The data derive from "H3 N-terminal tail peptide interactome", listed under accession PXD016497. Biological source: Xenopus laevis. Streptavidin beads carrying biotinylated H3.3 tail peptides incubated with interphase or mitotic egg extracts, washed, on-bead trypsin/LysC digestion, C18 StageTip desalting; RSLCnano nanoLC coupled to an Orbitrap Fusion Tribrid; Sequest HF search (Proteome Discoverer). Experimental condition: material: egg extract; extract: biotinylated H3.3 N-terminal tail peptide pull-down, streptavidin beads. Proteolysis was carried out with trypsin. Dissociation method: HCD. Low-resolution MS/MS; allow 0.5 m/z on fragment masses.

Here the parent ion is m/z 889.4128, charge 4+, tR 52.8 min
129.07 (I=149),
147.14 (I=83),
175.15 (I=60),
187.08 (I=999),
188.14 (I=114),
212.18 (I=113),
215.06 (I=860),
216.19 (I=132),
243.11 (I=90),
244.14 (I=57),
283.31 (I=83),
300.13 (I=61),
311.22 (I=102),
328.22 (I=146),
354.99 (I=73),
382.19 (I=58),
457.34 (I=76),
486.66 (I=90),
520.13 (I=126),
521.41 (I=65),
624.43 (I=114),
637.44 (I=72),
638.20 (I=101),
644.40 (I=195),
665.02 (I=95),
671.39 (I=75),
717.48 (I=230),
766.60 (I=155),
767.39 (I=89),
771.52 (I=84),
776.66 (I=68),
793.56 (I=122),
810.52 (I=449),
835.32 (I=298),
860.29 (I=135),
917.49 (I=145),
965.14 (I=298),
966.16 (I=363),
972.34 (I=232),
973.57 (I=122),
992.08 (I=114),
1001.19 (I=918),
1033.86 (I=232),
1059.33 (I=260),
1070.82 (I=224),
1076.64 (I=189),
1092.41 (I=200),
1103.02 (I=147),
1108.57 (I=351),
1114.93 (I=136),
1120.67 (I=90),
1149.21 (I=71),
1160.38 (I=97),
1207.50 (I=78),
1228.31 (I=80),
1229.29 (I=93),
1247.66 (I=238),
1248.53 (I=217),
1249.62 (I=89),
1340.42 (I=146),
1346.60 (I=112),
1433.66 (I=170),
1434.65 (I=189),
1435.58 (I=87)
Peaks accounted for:
mz,ion
175.15,y1
187.08,a2
215.06,b2
300.13,a3
328.22,b3
457.34,b4
486.66,y10++
520.13,y6
624.43,y13++
810.52,y17++
835.32,y9
860.29,y18++
972.34,y10
992.08,y21-H2O++
1001.19,y21++
1059.33,y11
1076.64,y32+++
1160.38,y12
1247.66,y13
1346.60,y14
1433.66,y15
1434.65,y15 iso1
Leading candidate: TLLEGEESRMSGEC(+31.99)APNVSVSVSTSHTTISGGGSR, 0.55; or TLLEGEESRM(+31.99)SGECAPNVSVSVSTSHTTISGGGSR, 0.30
Protein: Keratin, type II cytoskeletal 1 (KRT1, P04264)
Species: Homo sapiens
Precursor neutral mass: 3553.622 Da